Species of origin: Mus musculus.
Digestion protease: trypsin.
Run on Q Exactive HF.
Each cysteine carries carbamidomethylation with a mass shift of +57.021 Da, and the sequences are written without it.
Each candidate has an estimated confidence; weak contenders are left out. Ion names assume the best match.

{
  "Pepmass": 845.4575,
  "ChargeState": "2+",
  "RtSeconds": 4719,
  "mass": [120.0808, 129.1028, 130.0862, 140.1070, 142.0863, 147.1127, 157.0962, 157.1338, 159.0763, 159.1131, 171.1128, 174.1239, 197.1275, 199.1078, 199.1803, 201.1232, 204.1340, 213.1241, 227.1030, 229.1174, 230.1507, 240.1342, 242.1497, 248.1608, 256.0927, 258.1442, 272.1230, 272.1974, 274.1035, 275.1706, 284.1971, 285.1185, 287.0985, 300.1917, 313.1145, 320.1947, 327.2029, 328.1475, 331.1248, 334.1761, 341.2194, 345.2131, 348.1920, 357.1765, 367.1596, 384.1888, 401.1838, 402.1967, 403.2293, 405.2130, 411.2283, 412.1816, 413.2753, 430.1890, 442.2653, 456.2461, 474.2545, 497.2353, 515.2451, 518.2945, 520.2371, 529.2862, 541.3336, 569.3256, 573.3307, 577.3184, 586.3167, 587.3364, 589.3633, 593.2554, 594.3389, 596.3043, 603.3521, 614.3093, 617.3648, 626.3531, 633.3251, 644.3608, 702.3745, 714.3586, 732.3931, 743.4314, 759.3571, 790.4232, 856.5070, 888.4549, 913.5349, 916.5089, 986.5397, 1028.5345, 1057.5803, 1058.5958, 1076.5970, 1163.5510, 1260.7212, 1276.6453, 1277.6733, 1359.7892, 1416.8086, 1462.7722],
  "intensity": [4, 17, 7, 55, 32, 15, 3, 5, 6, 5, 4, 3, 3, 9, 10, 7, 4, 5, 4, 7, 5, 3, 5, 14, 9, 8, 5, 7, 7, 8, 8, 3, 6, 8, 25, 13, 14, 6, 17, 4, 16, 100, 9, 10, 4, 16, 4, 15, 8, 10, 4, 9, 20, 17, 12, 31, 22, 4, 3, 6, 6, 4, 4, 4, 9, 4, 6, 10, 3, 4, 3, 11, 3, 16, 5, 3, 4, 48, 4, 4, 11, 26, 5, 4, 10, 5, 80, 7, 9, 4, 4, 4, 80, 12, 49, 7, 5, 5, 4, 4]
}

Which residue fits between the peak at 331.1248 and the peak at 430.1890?
Spacing 99.0642 -> valine (V), residue mass 99.0684.

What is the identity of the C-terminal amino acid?
Lysine (K)

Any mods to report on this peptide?
Yes, the peptide is modified: propionylation on K6.

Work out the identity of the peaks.
147.1127 y1 | 248.1608 y2 | 345.2131 y3 | 474.2545 y4 | 587.3364 y5 | 644.3608 y6 | 743.4314 y7 | 856.5070 y8 | 913.5349 y9 | 1076.5970 y10 | 1260.7212 y11 | 1359.7892 y12 | 1416.8086 y13 | 274.1035 b3 | 331.1248 b4 | 430.1890 b5 | 614.3093 b6 | 129.1028 y1-H2O | 130.0862 y1-NH3 | 230.1507 y2-H2O | 327.2029 y3-H2O | 456.2461 y4-H2O | 569.3256 y5-H2O | 626.3531 y6-H2O | 1058.5958 y10-H2O | 256.0927 b3-H2O | 313.1145 b4-H2O | 412.1816 b5-H2O | 596.3043 b6-H2O | 1028.5345 b10-H2O | 402.1967 a5 | 586.3167 a6 | 157.0962 internal GV | 159.0763 internal TG | 171.1128 internal GL | 199.1078 internal PT | 227.1030 internal EP | 240.1342 internal TGV-H2O | 258.1442 internal TGV | 284.1971 internal VK[Propionyl] | 320.1947 internal K[Propionyl]Y-CO | 328.1475 internal EPT | 334.1761 internal YGL | 341.2194 internal GVK[Propionyl] | 348.1920 internal K[Propionyl]Y | 405.2130 internal K[Propionyl]YG | 442.2653 internal TGVK[Propionyl] | 518.2945 internal K[Propionyl]YGL

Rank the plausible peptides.
  GDTGVK[Propionyl]YGLVGLEPTK: 90%

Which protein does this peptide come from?
SPRY domain-containing protein 4 (Spryd4, Q91WK1), residues 48 to 63.

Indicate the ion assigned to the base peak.
The ion y3 accounts for m/z 345.2131: the last 3 residues (PTK), charge 1+.

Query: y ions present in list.
y1, y2, y3, y4, y5, y6, y7, y8, y9, y10, y11, y12 and y13.

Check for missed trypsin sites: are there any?
It has none.